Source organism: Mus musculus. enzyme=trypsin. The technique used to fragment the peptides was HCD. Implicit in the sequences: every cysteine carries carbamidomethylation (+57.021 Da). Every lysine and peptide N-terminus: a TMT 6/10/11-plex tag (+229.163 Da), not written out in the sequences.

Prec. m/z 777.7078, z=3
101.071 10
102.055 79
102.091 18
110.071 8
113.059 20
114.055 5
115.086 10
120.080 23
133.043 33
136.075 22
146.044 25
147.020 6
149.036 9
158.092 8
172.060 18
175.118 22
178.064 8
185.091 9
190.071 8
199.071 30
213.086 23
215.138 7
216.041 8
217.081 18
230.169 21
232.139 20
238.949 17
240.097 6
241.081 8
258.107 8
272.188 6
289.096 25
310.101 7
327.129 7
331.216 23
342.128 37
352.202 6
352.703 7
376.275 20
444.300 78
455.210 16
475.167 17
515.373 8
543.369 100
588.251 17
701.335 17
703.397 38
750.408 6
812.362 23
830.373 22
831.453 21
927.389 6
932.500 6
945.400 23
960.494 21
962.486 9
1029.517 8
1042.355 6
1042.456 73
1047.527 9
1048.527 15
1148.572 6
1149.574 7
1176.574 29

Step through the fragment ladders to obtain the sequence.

Charge 3+ and m/z 777.7078 put the neutral mass of the precursor at 2330.102 Da.

y series from the C-terminal end, starting value H2O + H+ (19.018):
y1 175.118: +156.100 = R
y2 232.139: +57.021 = G
y3 475.167: +243.028 = Y(+79.97)
y4 588.251: +113.084 = L/I
y5 701.335: +113.084 = L/I
y6 830.373: +129.038 = E
y7 945.400: +115.027 = D
y8 1042.456: +97.056 = P
Between the last y ion and the whole peptide (MH+): 1288.65 = an open gap

b ions: N-terminus first, starting mass one proton (1.007):
b1 331.216: +330.209 = T with the terminal +229.16
b2 444.300: +113.084 = L/I
b3 543.369: +99.069 = V
b4 703.397: +160.028 = C(+57.02)
b5 831.453: +128.056 = Q
b6 960.494: +129.041 = E
b7 1047.527: +87.033 = S
b8 1176.574: +129.047 = E

Given the precursor mass, the b ion at 1176.574 and the y ion at 1042.456 break bonds that are 113.09 apart: L/I

matched_peptide = TIVCQESELPDELLY[Phospho]GR; calculated_mass = 2330.107 Da. Telling L from I takes more than these masses.

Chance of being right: 0.99
Marked peaks: y1+ +R (175.118) | y2+ +G (232.139) | y3+ +Y[Phospho] (475.167) | y4+ +L (588.251) | y5+ +L (701.335) | y6+ +E (830.373) | y7+ +D (945.400) | y8+ +P (1042.456) | b1+ +T (331.216) | b2+ +I (444.300) | b3+ +V (543.369) | b4+ +C (703.397) | b5+ +Q (831.453) | b6+ +E (960.494) | b7+ +S (1047.527) | b8+ +E (1176.574) | y1-NH3+ (158.092) | y6-H2O+ (812.362) | y7-H2O+ (927.389) | b7-H2O+ (1029.517) | a3+ (515.373) | a6+ (932.500) | a8+ (1148.572) | internal PD-CO (185.091) | internal ES-H2O (199.071) | internal PD (213.086) | internal ES (217.081) | internal QE-H2O (240.097) | internal QE (258.107) | internal CQ (289.096) | internal PDE (342.128) | internal ELPD (455.210) | immonium Q (101.071) | immonium E (102.055) | immonium C(cam) (133.043) | immonium Y (136.075) | immonium Y(ph) (216.041) | cleaved tag (230.169) | a8+ isotope (1149.574)